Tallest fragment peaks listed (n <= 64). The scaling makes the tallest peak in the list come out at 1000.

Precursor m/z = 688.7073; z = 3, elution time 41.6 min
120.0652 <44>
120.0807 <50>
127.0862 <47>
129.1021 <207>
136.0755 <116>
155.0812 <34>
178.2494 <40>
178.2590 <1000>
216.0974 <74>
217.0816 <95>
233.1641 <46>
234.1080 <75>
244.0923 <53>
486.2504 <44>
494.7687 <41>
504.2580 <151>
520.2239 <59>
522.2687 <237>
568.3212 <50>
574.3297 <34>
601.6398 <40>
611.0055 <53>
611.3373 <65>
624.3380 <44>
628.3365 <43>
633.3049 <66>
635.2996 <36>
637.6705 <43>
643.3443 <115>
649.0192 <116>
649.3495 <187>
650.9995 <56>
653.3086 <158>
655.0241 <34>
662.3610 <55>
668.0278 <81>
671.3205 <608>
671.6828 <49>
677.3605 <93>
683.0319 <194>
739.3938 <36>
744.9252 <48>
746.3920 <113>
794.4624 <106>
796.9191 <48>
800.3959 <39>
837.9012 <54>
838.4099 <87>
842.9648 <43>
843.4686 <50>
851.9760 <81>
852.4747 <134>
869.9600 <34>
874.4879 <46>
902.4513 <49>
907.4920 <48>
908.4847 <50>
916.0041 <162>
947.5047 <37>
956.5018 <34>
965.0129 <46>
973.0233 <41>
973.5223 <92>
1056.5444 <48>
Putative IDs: {"GPNNHLLKNMKKIVDQNT": "99%"}
Elemental formula: C88H150N28O27S
Precursor error: +2.7 ppm
Share of listed intensity explained: 29%
Cleavages seen: 12 of 17
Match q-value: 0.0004
Protein's organism: Homo sapiens
Peaks accounted for:
120.0652 <44> "y1"
120.0807 <50> "none"
127.0862 <47> "a2"
129.1021 <207> "none"
136.0755 <116> "none"
155.0812 <34> "b2"
178.2494 <40> "none"
178.2590 <1000> "none"
216.0974 <74> "y2-18"
217.0816 <95> "y2-17"
233.1641 <46> "none"
234.1080 <75> "y2"
244.0923 <53> "none"
486.2504 <44> "b9-17^2+"
494.7687 <41> "b9^2+"
504.2580 <151> "none"
520.2239 <59> "b5"
522.2687 <237> "none"
568.3212 <50> "none"
574.3297 <34> "none"
601.6398 <40> "none"
611.0055 <53> "none"
611.3373 <65> "none"
624.3380 <44> "b11^2+"
628.3365 <43> "none"
633.3049 <66> "b6"
635.2996 <36> "none"
637.6705 <43> "none"
643.3443 <115> "none"
649.0192 <116> "none"
649.3495 <187> "none"
650.9995 <56> "none"
653.3086 <158> "none"
655.0241 <34> "none"
662.3610 <55> "none"
668.0278 <81> "none"
671.3205 <608> "none"
671.6828 <49> "none"
677.3605 <93> "none"
683.0319 <194> "precursor-17^3+"
739.3938 <36> "none"
744.9252 <48> "b13^2+"
746.3920 <113> "b7"
794.4624 <106> "b14^2+"
796.9191 <48> "none"
800.3959 <39> "none"
837.9012 <54> "none"
838.4099 <87> "none"
842.9648 <43> "b15-18^2+"
843.4686 <50> "b15-18^2+ iso1"
851.9760 <81> "b15^2+"
852.4747 <134> "b15^2+ iso1"
869.9600 <34> "none"
874.4879 <46> "b8"
902.4513 <49> "none"
907.4920 <48> "b16-17^2+"
908.4847 <50> "none"
916.0041 <162> "b16^2+"
947.5047 <37> "none"
956.5018 <34> "none"
965.0129 <46> "none"
973.0233 <41> "b17^2+"
973.5223 <92> "b17^2+ iso1"
1056.5444 <48> "none"

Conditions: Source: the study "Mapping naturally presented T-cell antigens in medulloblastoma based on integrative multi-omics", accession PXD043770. Sample organism: Homo sapiens. Sample conditions: material: brain tumor tissue; clinical group: medulloblastoma; extract: HLA class II immunoprecipitation (Tü39 and L243). Protease treatment was omitted before the peptides were measured. MS instrument: Orbitrap Fusion Lumos | fragmentation: HCD.